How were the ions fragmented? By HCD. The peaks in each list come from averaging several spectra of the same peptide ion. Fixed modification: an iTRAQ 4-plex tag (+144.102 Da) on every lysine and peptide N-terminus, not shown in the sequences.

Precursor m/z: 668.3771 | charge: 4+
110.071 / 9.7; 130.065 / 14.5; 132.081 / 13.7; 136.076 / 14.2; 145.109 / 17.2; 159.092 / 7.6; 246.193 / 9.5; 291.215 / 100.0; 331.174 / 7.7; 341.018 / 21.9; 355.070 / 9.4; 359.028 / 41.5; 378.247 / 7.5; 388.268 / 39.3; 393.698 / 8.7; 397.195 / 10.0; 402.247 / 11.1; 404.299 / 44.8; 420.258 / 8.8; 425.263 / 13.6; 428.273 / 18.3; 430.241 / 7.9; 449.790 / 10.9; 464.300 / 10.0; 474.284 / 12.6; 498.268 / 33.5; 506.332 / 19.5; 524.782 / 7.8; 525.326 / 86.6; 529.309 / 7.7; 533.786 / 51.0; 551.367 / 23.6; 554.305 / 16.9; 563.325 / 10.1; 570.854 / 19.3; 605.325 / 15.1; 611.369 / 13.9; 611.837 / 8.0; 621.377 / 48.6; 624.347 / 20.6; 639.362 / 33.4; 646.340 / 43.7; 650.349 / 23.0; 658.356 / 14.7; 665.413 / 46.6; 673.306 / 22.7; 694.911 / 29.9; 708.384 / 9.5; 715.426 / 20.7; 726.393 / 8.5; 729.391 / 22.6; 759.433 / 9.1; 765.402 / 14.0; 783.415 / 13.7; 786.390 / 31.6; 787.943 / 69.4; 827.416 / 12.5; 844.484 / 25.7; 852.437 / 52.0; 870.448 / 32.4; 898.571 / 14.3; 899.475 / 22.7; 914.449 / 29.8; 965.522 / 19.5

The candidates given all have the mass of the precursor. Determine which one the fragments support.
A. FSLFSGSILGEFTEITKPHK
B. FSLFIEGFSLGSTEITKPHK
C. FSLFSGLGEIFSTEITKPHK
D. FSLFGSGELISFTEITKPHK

A, that is, FSLFSGSILGEFTEITKPHK.

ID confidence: 0.99
Ion assignments:
110.071 immonium H
145.109 whole tag
291.215 y1
428.273 y2
449.790 y5++
464.300 a3
474.284 b3-H2O
506.332 y6++
525.326 y3
563.325 y12+++
570.854 y7++
611.369 a4
621.377 y8++
639.362 b4
694.911 y9++
708.384 b5-H2O
726.393 b5
759.433 y10++
765.402 b6-H2O
783.415 b6
787.943 y11++
844.484 y12++
852.437 b7-H2O
870.448 b7
898.571 y5
965.522 b8-H2O